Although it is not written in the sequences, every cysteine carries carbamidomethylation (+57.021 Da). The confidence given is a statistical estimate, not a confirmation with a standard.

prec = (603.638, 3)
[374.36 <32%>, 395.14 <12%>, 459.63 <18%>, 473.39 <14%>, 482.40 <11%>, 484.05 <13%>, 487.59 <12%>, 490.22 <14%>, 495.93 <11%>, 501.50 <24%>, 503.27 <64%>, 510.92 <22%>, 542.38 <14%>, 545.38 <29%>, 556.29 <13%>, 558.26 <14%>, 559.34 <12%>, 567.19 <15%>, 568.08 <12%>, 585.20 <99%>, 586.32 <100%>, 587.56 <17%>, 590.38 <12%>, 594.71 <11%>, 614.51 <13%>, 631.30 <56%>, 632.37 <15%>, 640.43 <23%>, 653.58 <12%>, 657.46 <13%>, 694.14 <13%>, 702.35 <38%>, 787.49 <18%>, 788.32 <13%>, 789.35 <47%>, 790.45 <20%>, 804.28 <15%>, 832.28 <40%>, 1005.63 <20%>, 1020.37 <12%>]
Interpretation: QKSEALFSESAQEQVK (confident, 99%)
Theoretical neutral mass: 1807.8952 Da | Cleavages seen: 10 of 15 | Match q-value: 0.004 | Protein match: Probable helicase senataxin (Setx, A2AKX3) | Residues: 690-705
Assignments: y_3 (374.36); y_4 (503.27); y_5 (631.30); y_6 (702.35); y_7 (789.35); y_8(2+) (459.63); y_9 (1005.63); b_4 (473.39); b_6 (657.46); b_7 (804.28); b_9 (1020.37); b_9(2+) (510.92); b_15(2+) (832.28); b_10-H2O(2+) (545.38); y_5 M+1 (632.37); y_7 M+1 (790.45)

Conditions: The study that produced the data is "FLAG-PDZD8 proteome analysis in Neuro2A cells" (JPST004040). Sample organism: Mus musculus. Anti-FLAG immunopurification from whole cell extracts, SDS-PAGE with silver staining, in-gel digestion, shotgun LC-MS/MS on an LTQ Orbitrap. The sample: strain: Neuro2A; material: cells; extract: anti-FLAG immunoprecipitate, SDS-PAGE gel. Enzyme: trypsin. Spectrometer: LTQ Orbitrap. MS2 resolution: low (0.5 m/z tolerance).